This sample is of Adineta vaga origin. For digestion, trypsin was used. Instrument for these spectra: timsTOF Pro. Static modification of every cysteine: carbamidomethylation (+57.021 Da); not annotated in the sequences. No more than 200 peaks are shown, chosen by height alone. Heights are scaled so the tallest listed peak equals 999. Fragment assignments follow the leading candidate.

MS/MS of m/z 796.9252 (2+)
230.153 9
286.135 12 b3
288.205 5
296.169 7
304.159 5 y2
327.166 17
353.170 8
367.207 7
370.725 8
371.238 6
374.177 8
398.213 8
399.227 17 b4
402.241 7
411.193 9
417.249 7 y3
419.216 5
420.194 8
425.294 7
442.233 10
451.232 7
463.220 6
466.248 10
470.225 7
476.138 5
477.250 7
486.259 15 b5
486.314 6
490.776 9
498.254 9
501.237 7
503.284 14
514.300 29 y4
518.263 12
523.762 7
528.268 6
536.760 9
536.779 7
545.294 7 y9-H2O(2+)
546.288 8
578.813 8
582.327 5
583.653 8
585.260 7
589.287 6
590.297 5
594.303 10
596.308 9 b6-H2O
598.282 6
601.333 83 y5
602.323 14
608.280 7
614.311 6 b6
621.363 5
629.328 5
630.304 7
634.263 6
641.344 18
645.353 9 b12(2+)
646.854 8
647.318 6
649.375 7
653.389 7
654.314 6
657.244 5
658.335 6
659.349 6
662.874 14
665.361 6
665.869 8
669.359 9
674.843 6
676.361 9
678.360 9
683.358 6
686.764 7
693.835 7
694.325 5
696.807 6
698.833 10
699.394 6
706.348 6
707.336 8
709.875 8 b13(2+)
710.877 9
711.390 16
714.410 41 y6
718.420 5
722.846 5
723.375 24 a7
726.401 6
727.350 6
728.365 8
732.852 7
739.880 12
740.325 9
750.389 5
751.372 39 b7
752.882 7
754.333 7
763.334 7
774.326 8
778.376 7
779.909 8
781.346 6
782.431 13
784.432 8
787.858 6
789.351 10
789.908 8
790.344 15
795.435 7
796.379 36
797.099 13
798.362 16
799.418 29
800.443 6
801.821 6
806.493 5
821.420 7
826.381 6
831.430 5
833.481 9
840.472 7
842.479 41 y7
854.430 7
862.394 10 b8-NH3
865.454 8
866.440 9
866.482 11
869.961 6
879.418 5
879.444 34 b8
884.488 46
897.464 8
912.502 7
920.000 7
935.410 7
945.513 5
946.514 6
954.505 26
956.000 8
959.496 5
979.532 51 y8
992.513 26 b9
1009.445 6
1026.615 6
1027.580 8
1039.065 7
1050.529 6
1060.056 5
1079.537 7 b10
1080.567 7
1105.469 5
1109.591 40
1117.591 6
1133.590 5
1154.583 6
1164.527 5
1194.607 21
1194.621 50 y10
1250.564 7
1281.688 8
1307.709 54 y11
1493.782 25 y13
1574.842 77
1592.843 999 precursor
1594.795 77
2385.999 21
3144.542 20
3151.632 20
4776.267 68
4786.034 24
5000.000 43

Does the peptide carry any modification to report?
Nope.

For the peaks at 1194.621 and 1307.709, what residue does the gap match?
Subtraction gives 113.088, which matches the residue mass of leucine or isoleucine (L/I) (113.084).

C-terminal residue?
Arginine, R.

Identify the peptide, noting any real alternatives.
VGEISQHQLSPIER (prob. 0.99)

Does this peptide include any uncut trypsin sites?
Zero.